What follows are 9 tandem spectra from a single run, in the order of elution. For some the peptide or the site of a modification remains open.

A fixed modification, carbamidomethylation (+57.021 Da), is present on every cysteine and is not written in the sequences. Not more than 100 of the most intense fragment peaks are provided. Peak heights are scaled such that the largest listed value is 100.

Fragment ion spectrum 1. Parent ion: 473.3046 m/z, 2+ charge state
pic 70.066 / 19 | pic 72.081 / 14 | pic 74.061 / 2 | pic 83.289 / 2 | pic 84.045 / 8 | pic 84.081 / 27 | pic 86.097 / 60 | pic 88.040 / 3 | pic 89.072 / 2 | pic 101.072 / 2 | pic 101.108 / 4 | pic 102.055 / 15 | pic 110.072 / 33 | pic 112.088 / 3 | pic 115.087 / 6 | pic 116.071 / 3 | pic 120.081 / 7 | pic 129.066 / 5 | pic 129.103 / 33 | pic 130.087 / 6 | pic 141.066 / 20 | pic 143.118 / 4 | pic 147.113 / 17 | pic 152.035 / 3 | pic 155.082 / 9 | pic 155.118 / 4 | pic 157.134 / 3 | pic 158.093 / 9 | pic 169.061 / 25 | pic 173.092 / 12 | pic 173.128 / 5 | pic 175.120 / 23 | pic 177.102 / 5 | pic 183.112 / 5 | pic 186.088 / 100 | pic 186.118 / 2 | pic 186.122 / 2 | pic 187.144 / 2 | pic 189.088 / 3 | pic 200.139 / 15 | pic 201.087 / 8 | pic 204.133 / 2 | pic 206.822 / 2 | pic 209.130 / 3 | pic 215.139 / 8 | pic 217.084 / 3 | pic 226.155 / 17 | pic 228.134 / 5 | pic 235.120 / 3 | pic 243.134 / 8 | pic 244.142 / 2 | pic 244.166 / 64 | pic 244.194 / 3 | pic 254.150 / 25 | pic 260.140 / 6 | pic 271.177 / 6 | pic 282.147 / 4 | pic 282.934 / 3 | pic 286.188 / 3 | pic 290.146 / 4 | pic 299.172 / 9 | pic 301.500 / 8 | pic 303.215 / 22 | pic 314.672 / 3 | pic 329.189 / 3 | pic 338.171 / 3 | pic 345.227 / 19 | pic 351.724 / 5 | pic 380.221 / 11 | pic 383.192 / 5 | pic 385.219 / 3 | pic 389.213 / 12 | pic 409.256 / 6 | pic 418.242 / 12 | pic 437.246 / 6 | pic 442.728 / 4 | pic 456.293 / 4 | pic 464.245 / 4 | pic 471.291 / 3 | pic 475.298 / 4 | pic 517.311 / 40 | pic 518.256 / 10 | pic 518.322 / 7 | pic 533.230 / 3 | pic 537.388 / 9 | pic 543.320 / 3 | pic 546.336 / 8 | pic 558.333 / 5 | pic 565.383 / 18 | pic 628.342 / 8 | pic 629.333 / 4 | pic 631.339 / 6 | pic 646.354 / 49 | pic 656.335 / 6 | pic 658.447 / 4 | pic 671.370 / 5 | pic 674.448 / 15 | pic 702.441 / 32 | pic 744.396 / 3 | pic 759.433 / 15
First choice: RIVPVHPK
Reliability: 0.75
Alternatives: none close
Matched peaks: y2 at 244.17 | L/I immonium at 86.10 | y1-H2O at 129.10 | H immonium at 110.07 | b6 at 702.44 | K-NH3 immonium at 84.08 | P immonium at 70.07 | b5 at 565.38 | y2-H2O at 226.16 | y1 at 147.11 | a6 at 674.45 | V immonium at 72.08 | a5 at 537.39 | y1-NH3 at 130.09 | b6++ at 351.72 | K immonium at 101.11 | R-NH3 immonium at 112.09

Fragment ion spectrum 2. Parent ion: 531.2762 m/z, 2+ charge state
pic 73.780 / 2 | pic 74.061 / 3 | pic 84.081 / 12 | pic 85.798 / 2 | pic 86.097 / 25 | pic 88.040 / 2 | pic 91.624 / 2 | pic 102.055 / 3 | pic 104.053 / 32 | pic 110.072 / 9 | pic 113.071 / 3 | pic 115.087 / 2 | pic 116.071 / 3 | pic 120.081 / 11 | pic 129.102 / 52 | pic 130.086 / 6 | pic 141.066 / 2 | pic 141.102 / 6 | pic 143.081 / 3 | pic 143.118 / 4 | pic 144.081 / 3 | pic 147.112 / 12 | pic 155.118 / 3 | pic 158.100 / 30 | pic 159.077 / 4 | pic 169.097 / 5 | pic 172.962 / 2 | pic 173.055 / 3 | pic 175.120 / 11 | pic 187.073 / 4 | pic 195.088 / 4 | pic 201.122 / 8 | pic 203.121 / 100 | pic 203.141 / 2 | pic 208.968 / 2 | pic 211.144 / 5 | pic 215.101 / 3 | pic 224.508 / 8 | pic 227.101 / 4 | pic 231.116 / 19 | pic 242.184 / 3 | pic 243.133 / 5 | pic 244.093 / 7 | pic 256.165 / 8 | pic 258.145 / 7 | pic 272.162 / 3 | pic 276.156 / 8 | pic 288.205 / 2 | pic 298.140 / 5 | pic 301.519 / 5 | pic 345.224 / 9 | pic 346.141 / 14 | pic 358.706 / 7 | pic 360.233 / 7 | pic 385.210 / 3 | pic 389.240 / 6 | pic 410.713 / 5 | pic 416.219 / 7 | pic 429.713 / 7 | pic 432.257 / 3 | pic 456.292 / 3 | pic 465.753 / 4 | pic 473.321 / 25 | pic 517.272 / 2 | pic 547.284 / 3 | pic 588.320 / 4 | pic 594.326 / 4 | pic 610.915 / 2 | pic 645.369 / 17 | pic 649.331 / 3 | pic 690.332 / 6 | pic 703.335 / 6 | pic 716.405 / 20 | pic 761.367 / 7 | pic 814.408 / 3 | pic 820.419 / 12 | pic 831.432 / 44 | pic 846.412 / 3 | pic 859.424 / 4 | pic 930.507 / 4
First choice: MVDAGDIGRK
Reliability: 0.99
Alternatives: none close
Taxon: Streptomyces peucetius
Matched peaks: a2 at 203.12 | y1-H2O at 129.10 | y8 at 831.43 | M immonium at 104.05 | y4 at 473.32 | L/I immonium at 86.10 | y7 at 716.41 | b2 at 231.12 | y6 at 645.37 | b3 at 346.14 | K-NH3 immonium at 84.08 | y1 at 147.11 | y3 at 360.23 | y7++ at 358.71 | y8++ at 416.22 | internal DAG at 244.09 | y1-NH3 at 130.09 | y9++ at 465.75 | internal DA-CO at 159.08 | y9 at 930.51 | internal DA at 187.07 | y8-NH3 at 814.41 | internal VD at 215.10 | internal GD at 173.06 | y4-NH3 at 456.29 | D immonium at 88.04

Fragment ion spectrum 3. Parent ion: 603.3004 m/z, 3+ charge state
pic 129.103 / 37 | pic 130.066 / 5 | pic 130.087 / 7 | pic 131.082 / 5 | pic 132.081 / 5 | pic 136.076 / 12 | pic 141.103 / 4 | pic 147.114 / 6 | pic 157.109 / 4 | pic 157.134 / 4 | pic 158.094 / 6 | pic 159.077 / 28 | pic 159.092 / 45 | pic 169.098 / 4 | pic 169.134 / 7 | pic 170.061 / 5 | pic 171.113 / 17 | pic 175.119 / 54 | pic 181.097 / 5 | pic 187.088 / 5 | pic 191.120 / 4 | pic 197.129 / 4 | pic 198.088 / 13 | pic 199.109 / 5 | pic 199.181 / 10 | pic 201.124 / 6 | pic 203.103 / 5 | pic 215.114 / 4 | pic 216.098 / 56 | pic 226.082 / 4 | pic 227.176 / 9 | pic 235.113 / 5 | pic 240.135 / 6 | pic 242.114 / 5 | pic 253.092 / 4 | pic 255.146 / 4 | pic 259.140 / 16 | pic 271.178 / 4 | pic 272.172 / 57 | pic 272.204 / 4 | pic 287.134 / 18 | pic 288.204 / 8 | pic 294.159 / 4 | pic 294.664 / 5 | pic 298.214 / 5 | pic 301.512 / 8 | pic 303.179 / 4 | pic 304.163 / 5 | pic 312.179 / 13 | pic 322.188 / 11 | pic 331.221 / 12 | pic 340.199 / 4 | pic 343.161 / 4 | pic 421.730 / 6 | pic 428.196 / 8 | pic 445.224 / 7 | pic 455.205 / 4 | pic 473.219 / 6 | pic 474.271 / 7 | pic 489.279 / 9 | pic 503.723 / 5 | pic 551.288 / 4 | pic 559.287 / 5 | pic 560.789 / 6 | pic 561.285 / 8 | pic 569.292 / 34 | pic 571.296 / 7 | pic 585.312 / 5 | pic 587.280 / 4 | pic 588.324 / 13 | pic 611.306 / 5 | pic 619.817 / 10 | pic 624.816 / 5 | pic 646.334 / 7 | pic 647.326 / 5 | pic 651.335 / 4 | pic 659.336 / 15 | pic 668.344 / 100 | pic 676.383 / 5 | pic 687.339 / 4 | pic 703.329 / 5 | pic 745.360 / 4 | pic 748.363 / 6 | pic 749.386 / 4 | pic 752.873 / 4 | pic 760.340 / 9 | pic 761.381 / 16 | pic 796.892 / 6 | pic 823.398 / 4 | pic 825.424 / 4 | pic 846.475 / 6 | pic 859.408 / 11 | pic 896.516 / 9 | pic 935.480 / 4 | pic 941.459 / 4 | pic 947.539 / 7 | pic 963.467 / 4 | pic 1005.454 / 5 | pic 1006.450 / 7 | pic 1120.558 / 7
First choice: TGGAWPTPVTHDQRER
Reliability: 0.99
Alternatives: none close
Taxon: Streptomyces peucetius
Matched peaks: y11++ at 668.34 | b3 at 216.10 | y1 at 175.12 | W immonium at 159.09 | y9++ at 569.29 | b2 at 159.08 | b4 at 287.13 | internal PT-CO at 171.11 | y12++ at 761.38 | a4 at 259.14 | y11-H2O++ at 659.34 | y4 at 588.32 | b3-H2O at 198.09 | y10++ at 619.82 | a5 at 445.22 | internal PV-CO at 169.13 | y4-NH3 at 571.30 | y9-NH3 at 1120.56 | internal VT at 201.12 | b5 at 473.22 | y1-NH3 at 158.09 | y13++ at 796.89 | y10-NH3++ at 611.31 | a2 at 131.08 | internal PT at 199.11 | internal PT-H2O at 181.10 | y4++ at 294.66 | y2 at 304.16 | b14++ at 752.87 | internal HD at 253.09 | internal PV at 197.13 | y14++ at 825.42 | b5-H2O at 455.21 | y1-H2O at 157.11 | y7 at 941.46

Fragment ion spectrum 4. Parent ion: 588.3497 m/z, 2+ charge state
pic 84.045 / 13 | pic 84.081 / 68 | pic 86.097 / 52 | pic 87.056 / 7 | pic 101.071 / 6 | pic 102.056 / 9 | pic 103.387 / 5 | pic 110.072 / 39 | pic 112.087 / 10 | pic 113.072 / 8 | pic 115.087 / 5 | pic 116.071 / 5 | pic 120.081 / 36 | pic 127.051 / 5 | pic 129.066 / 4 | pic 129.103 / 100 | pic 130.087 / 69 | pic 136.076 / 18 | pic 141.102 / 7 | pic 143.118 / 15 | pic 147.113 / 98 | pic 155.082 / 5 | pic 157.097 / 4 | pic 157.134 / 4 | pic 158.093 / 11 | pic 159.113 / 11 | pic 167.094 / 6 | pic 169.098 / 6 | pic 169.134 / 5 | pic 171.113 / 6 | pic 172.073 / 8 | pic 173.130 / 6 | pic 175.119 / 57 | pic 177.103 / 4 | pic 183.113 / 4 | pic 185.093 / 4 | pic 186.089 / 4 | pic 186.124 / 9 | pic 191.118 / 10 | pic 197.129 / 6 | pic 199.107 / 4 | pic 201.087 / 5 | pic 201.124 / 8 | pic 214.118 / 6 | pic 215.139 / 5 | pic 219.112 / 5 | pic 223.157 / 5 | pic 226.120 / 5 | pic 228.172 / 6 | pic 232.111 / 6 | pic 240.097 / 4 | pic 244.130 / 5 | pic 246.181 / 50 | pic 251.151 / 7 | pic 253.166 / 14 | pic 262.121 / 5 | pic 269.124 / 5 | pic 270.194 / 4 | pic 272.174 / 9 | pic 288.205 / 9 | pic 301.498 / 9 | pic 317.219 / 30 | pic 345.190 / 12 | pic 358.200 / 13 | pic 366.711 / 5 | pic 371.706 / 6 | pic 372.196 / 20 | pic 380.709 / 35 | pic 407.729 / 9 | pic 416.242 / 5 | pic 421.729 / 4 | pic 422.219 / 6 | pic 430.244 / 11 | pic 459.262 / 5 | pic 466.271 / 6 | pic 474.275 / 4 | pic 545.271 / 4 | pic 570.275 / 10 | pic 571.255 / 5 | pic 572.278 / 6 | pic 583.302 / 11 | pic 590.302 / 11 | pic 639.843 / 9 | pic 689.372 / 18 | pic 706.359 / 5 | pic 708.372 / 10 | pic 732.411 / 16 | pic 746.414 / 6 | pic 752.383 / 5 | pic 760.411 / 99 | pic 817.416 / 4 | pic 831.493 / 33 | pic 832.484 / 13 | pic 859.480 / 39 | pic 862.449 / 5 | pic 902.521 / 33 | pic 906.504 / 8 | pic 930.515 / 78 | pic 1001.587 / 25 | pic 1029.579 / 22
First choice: IRGTFNAVAVK
Reliability: 0.99
Alternatives: none close
Taxon: Streptomyces peucetius
Matched peaks: y1-H2O at 129.10 | b7 at 760.41 | y1 at 147.11 | b9 at 930.52 | y1-NH3 at 130.09 | K-NH3 immonium at 84.08 | L/I immonium at 86.10 | y2 at 246.18 | b8 at 859.48 | F immonium at 120.08 | b7++ at 380.71 | a9 at 902.52 | y3 at 317.22 | a10 at 1001.59 | b10 at 1029.58 | b7-NH3++ at 372.20 | b6 at 689.37 | a7 at 732.41 | internal AV-CO at 143.12 | b2-NH3 at 253.17 | b6++ at 345.19 | b8++ at 430.24 | internal NA-CO at 158.09 | R-NH3 immonium at 112.09 | y9 at 906.50 | N immonium at 87.06 | internal AV at 171.11 | y2-H2O at 228.17 | b7-H2O++ at 371.71 | y8-H2O++ at 416.24 | internal FN at 262.12 | b8-NH3++ at 421.73 | internal NA at 186.09 | b2 at 270.19

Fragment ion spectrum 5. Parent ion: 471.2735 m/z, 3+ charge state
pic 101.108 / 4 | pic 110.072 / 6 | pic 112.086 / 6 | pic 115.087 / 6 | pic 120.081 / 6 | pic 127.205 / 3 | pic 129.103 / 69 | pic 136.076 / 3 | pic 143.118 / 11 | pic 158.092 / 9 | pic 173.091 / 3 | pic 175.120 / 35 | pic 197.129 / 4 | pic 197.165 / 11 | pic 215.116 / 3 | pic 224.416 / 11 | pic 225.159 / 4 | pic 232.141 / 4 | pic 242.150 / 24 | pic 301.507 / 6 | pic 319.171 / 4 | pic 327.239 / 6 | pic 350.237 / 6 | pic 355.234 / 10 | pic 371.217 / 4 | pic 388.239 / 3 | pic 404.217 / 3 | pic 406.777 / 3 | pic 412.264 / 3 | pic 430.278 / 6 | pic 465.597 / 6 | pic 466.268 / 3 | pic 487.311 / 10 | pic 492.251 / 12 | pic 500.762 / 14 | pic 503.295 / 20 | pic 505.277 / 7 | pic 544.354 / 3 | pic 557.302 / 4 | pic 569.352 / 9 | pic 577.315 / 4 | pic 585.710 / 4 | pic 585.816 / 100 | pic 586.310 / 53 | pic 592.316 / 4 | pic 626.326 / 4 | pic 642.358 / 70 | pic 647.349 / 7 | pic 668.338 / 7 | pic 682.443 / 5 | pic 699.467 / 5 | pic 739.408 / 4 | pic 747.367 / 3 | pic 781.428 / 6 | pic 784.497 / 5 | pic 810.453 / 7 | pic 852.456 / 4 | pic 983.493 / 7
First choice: KLGLPREDALSGR
Reliability: 0.99
Alternatives: none close
Matched peaks: y11++ at 585.82 | y12++ at 642.36 | y1 at 175.12 | y5 at 503.30 | y9++ at 500.76 | y9-NH3++ at 492.25 | y1-NH3 at 158.09 | y9-NH3 at 983.49 | precursor-NH3+++ at 465.60 | R-NH3 immonium at 112.09 | y10++ at 557.30 | y2 at 232.14 | a1 at 101.11 | y3 at 319.17 | b2-NH3 at 225.16 | y7 at 747.37 | y2-NH3 at 215.12

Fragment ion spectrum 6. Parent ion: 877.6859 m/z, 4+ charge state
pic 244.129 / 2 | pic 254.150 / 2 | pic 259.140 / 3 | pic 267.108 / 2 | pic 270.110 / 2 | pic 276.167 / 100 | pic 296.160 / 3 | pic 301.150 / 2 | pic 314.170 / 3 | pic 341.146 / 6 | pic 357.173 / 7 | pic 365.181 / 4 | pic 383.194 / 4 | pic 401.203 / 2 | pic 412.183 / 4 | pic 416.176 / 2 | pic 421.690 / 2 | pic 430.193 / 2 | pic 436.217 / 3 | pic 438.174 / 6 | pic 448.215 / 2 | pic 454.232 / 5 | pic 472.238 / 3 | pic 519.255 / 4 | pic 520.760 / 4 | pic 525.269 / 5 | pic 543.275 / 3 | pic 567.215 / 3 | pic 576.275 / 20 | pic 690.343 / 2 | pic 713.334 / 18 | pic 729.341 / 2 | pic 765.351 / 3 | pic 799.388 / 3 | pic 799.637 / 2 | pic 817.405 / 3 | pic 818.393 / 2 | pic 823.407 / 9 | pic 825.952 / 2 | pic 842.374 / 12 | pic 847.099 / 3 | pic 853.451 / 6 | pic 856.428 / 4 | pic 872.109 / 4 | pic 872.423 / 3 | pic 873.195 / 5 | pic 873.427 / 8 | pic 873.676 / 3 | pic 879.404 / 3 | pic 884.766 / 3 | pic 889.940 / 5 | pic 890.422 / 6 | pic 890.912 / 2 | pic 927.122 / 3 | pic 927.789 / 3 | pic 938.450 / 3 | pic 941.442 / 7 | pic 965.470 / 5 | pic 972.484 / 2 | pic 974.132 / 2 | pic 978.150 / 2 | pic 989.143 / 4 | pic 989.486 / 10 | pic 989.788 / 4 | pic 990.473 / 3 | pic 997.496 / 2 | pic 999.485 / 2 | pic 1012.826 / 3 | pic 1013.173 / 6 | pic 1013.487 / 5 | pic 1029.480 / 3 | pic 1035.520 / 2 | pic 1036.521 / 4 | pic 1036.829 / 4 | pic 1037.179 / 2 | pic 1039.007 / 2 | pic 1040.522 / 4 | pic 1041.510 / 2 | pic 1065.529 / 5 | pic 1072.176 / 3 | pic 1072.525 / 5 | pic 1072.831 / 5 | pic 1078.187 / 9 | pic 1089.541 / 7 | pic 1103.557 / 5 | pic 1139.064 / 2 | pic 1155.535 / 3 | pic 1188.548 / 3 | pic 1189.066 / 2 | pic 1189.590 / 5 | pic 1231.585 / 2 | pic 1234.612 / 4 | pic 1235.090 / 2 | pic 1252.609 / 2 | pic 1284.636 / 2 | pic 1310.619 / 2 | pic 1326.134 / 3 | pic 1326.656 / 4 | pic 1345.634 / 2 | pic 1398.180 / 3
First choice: EALSAAADKGDTTVTVGVRPEHFDVVEHGAGDTR
Reliability: 0.99
Alternatives: none close
Matched peaks: y2 at 276.17 | y6 at 576.28 | y7 at 713.33 | y8 at 842.37 | y18++ at 989.49 | b24+++ at 823.41 | b32+++ at 1078.19 | precursor-NH3++++ at 873.43 | y20++ at 1089.54 | y7++ at 357.17 | y9 at 941.44 | b5-H2O at 454.23 | y31+++ at 1065.53 | b22++ at 1103.56 | precursor-H2O++++ at 873.20 | b6-H2O at 525.27 | y27+++ at 965.47 | y22++ at 1189.59 | y5 at 519.26 | y28+++ at 989.14 | y10 at 1040.52 | b25+++ at 856.43 | y10++ at 520.76 | b4-H2O at 383.19 | y30+++ at 1036.52 | b24++ at 1234.61 | b3 at 314.17 | b27++ at 1398.18 | y2-NH3 at 259.14 | b3-H2O at 296.16 | b5 at 472.24 | y26+++ at 927.12 | precursor-NH3++++ M+1 at 873.68 | y31++++ at 799.39 | b6 at 543.28 | y25++ at 1326.13 | y11 at 1155.54 | y29+++ at 1012.83 | b11 at 1029.48 | y21++ at 1139.06 | b8 at 729.34 | y4 at 448.22 | y8++ at 421.69 | b13 at 1231.59 | internal EH at 267.11 | internal DKGD at 416.18 | internal DKG at 301.15 | y19++ at 1039.01 | internal DK at 244.13 | b21+++ at 690.34 | b4 at 401.20 | y31++++ M+1 at 799.64 | b28+++ at 978.15

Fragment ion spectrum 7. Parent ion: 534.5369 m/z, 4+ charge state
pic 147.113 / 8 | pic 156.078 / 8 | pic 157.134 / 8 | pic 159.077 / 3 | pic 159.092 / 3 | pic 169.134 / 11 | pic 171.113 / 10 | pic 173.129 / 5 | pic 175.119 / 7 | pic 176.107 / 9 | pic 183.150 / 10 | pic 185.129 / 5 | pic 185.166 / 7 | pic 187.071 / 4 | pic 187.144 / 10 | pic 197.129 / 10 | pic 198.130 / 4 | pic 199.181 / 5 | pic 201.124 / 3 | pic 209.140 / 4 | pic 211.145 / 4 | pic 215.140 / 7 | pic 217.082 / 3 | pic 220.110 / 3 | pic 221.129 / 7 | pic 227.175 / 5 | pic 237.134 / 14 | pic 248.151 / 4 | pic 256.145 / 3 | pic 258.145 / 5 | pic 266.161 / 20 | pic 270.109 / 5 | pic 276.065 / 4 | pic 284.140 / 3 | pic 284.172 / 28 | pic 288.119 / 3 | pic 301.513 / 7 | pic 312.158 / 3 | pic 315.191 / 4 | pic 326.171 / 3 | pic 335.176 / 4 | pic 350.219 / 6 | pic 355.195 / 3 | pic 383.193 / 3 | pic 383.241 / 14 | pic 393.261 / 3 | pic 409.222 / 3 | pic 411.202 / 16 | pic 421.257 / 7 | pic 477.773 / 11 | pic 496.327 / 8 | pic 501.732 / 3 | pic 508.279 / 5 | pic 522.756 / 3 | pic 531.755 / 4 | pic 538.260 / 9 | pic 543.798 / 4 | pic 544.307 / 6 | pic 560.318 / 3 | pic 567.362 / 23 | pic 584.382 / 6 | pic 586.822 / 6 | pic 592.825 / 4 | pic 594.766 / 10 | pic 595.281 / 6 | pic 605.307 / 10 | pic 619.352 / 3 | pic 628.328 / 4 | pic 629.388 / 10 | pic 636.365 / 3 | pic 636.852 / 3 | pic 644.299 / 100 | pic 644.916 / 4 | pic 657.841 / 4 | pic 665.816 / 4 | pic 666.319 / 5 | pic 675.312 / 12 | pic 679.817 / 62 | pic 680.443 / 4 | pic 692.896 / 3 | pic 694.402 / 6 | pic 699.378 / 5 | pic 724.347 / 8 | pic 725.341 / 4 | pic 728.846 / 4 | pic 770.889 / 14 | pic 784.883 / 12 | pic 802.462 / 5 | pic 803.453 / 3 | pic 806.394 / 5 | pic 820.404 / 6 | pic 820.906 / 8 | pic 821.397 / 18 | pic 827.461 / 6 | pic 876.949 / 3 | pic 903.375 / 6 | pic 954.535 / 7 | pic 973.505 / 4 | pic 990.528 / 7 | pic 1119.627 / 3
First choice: VADRWCDRLDAPLAIVHK
Reliability: 0.99
Alternatives: none close
Taxon: Streptomyces peucetius
Matched peaks: b10++ at 644.30 | b11++ at 679.82 | y2 at 284.17 | y5 at 567.36 | y2-H2O at 266.16 | y3 at 383.24 | b13++ at 784.88 | b2 at 171.11 | y4 at 496.33 | y1 at 147.11 | b14++ M+1 at 820.91 | internal AIVH at 421.26 | b7 at 903.38 | internal IVH at 350.22 | b14++ at 820.40 | a3 at 258.15 | y6 at 680.44 | b5 at 628.33 | W immonium at 159.09 | b15++ at 876.95

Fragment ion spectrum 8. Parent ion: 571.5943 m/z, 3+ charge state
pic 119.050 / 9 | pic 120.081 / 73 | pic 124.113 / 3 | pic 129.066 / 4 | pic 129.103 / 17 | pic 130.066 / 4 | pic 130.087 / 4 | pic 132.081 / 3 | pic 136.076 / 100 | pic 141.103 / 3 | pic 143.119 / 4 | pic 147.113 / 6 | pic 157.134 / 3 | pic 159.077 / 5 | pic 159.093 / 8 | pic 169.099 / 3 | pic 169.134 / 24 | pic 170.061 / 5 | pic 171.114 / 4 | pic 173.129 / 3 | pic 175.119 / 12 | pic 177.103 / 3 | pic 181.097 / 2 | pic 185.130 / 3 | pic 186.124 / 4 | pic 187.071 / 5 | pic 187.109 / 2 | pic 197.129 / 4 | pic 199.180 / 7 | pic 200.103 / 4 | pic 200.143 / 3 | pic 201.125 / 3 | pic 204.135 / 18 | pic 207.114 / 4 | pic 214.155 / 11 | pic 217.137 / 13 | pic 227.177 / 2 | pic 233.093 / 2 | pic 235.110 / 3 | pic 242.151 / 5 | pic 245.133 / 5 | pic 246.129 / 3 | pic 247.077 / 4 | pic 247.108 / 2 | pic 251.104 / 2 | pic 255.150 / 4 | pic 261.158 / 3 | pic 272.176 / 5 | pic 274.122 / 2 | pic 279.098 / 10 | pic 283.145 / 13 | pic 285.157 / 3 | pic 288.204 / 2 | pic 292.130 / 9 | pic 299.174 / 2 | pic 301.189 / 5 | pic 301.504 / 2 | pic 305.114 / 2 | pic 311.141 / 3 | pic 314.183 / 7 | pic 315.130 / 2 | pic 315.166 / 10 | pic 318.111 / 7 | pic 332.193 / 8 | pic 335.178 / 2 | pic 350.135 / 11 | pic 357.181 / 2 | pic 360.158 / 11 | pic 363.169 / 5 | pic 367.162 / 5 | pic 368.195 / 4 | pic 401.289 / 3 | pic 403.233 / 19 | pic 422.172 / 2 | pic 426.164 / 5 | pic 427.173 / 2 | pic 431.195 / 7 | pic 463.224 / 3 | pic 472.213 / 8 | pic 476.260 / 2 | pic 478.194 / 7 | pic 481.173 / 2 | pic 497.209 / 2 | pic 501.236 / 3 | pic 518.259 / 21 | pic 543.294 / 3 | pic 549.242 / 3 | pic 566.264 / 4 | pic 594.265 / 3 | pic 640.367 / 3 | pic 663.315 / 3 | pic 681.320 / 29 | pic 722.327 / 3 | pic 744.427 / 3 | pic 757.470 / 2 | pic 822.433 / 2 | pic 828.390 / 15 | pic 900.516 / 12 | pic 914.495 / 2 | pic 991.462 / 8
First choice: LMDAYQYFYDAQGK
Reliability: 0.99
Alternatives: none close
Matched peaks: Y immonium at 136.08 | F immonium at 120.08 | y6 at 681.32 | y5 at 518.26 | y4 at 403.23 | y2 at 204.14 | y1-H2O at 129.10 | y7 at 828.39 | internal YF-CO at 283.15 | a2 at 217.14 | internal DAY at 350.14 | b3 at 360.16 | y3-NH3 at 315.17 | internal YD at 279.10 | internal YQ at 292.13 | y3 at 332.19 | y8 at 991.46 | b4 at 431.20 | internal MDA at 318.11 | y3-H2O at 314.18 | internal DAYQ at 478.19 | y1 at 147.11 | internal FYD at 426.16 | internal DA-CO at 159.08 | b2 at 245.13 | internal AYQ at 363.17 | internal DA at 187.07 | internal MD at 247.08 | internal AQ at 200.10 | y2-H2O at 186.12 | a5 at 566.26 | internal AY-CO at 207.11 | y1-NH3 at 130.09 | b5 at 594.27 | internal YF at 311.14 | y5-NH3 at 501.24 | y6-H2O at 663.32 | b6 at 722.33 | internal AY at 235.11 | internal FYDA at 497.21 | y2-NH3 at 187.11 | internal DAQ at 315.13 | internal YD-CO at 251.10

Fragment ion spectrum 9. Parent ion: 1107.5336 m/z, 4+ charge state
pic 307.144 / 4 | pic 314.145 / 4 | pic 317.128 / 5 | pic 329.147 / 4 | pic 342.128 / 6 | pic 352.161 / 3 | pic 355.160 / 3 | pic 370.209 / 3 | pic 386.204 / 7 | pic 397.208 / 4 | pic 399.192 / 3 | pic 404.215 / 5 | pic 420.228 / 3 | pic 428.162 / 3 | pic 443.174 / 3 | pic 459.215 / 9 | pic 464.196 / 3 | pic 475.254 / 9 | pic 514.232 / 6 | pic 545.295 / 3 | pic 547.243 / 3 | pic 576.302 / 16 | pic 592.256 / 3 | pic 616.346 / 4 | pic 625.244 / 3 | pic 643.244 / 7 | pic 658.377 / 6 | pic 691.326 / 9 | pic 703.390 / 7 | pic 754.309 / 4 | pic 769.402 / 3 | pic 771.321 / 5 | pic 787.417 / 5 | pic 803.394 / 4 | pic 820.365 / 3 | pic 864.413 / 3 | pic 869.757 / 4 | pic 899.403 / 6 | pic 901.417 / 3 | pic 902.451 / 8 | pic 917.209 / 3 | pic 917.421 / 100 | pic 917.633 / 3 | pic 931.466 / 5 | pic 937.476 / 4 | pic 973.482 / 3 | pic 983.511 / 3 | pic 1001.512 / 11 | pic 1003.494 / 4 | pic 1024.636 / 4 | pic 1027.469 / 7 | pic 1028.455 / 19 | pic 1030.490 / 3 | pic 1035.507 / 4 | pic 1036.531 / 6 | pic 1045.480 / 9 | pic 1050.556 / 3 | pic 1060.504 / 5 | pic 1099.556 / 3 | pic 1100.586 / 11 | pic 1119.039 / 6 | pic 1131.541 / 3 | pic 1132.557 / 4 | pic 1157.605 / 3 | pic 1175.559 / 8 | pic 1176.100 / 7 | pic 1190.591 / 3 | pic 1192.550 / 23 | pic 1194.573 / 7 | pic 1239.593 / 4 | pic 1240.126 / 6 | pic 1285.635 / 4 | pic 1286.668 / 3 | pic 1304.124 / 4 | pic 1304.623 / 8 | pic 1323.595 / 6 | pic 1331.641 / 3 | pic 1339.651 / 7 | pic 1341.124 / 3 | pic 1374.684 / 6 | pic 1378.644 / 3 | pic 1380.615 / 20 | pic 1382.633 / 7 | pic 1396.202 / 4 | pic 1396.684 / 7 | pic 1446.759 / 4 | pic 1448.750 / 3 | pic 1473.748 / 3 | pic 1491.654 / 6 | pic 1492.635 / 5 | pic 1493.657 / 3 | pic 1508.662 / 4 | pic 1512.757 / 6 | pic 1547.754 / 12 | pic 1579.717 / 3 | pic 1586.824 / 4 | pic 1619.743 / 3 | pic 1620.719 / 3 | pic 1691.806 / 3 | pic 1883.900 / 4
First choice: VDTTKLEDVVGQFDPTHPEQLQEALQQGMFQPEDTAEQK
Reliability: 0.99
Alternatives: none close
Matched peaks: y8 at 917.42 | y10 at 1192.55 | y12 at 1380.62 | y9-NH3 at 1028.46 | y5 at 576.30 | b14 at 1547.75 | b10 at 1100.59 | b9 at 1001.51 | y6 at 691.33 | y9 at 1045.48 | y4 at 475.25 | y8++ at 459.22 | b21++ at 1175.56 | b8 at 902.45 | b23++ M+1 at 1304.62 | y3-H2O at 386.20 | b24++ at 1339.65 | y9-H2O at 1027.47 | y9-H2O++ at 514.23 | y13-NH3 at 1491.65 | internal PED at 342.13 | y11 at 1323.60 | b20++ at 1119.04 | b6 at 658.38 | y8-H2O at 899.40 | internal QGM at 317.13 | b7 at 787.42 | y3 at 404.22 | b28+++ at 1035.51 | y13 at 1508.66 | b22++ at 1239.59 | internal QQG at 314.15 | internal QEA at 329.15 | b23++ at 1304.12 | b25++ at 1396.20 | b23+++ at 869.76 | y7 at 820.37 | b9-H2O at 983.51 | b30++ at 1691.81 | internal PEQ at 355.16 | b5 at 545.30 | b11 at 1157.61 | internal QLQ at 370.21 | b4-H2O at 399.19 | internal PEDT at 443.17 | y18-H2O++ at 1030.49 | internal QGMF at 464.20 | b7-H2O at 769.40 | b16-H2O++ at 864.41

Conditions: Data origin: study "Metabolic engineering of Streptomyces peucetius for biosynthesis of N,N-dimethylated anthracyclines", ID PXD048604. The sample analysed here came from Streptomyces peucetius subsp. caesius. Protease for the digest: trypsin. Precursors were fragmented using HCD; instrument: Q Exactive HF.